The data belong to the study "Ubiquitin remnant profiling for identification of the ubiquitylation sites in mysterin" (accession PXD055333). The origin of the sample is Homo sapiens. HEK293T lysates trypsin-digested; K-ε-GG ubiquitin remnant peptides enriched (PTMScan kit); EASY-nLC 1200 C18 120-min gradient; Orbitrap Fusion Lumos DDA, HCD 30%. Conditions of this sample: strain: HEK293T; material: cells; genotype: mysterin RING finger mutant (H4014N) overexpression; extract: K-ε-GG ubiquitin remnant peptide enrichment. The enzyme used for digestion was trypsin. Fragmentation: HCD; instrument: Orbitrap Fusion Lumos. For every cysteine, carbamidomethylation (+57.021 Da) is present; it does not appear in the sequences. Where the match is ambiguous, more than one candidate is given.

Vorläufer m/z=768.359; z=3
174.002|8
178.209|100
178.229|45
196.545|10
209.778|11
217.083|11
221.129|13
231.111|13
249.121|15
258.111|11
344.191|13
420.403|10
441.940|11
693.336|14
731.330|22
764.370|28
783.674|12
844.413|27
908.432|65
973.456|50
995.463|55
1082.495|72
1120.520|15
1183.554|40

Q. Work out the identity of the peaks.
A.
y6 693.336
y7 764.370
y9 908.432
y10 995.463
y11 1082.495
y12 1183.554
b2 344.191
b6 731.330
b7 844.413
b8 973.456
b9 1120.520
SE internal 217.083
FT-CO internal 221.129
FT-H2O internal 231.111
FT internal 249.121

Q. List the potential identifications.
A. TK(+114.04)SENGLEFTSSGSANTETTK
Probability: 0.99

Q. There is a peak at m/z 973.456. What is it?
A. The peak at m/z 973.456 comes from b8, that is, the first 8 residues (TKSENGLE), charge 1+.

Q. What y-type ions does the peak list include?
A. y6, y7, y9, y10, y11 and y12.

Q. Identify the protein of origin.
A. Non-selective voltage-gated ion channel VDAC1 (VDAC1, P21796), residues 33 to 53.